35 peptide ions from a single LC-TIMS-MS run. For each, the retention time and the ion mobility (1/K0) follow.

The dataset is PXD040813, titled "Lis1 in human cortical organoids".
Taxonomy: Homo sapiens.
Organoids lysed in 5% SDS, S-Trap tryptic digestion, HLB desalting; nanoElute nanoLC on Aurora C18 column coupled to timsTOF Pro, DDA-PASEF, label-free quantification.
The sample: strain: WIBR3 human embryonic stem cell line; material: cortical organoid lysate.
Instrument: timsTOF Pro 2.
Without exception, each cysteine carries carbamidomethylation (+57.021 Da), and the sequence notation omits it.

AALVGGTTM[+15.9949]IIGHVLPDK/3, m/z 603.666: 56.6 min, 1/K0 0.856
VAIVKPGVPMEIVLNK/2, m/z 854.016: 58.5 min, 1/K0 1.081
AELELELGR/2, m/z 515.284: 45.4 min, 1/K0 0.834
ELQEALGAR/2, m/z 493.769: 22.0 min, 1/K0 0.817
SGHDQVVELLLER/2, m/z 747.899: 56.5 min, 1/K0 0.978
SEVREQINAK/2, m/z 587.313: 7.0 min, 1/K0 0.879
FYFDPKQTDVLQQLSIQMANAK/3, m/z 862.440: 80.6 min, 1/K0 0.912
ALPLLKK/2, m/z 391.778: 19.5 min, 1/K0 0.728
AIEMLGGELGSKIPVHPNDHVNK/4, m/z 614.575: 49.5 min, 1/K0 0.849
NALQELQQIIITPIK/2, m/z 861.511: 88.0 min, 1/K0 1.027
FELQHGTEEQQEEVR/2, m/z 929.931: 24.6 min, 1/K0 1.080
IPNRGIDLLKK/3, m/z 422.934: 26.2 min, 1/K0 0.705
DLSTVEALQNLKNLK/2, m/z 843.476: 60.3 min, 1/K0 1.131
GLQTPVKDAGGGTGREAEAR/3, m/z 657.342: 15.1 min, 1/K0 0.921
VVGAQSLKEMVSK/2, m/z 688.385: 35.0 min, 1/K0 0.984
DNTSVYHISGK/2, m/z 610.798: 15.6 min, 1/K0 0.873
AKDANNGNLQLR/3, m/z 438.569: 9.7 min, 1/K0 0.733
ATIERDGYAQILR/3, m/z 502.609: 36.5 min, 1/K0 0.795
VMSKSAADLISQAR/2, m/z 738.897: 33.4 min, 1/K0 0.972
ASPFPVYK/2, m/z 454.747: 33.1 min, 1/K0 0.768
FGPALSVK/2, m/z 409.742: 33.4 min, 1/K0 0.713
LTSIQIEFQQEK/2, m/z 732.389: 48.2 min, 1/K0 0.978
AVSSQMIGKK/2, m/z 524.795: 7.6 min, 1/K0 0.851
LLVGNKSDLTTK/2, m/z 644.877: 21.8 min, 1/K0 0.933
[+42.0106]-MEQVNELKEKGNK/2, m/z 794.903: 29.0 min, 1/K0 1.002
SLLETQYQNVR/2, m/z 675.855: 36.5 min, 1/K0 0.944
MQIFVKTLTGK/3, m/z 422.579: 43.0 min, 1/K0 0.710
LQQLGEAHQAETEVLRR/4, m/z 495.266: 32.8 min, 1/K0 0.761
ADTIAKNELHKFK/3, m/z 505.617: 17.8 min, 1/K0 0.784
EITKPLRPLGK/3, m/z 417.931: 17.7 min, 1/K0 0.751
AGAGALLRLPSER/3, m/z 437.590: 40.4 min, 1/K0 0.724
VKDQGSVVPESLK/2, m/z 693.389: 22.5 min, 1/K0 0.975
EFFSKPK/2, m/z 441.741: 13.3 min, 1/K0 0.761
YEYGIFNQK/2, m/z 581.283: 39.6 min, 1/K0 0.873
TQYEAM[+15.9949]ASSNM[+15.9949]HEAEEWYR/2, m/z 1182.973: 31.9 min, 1/K0 1.184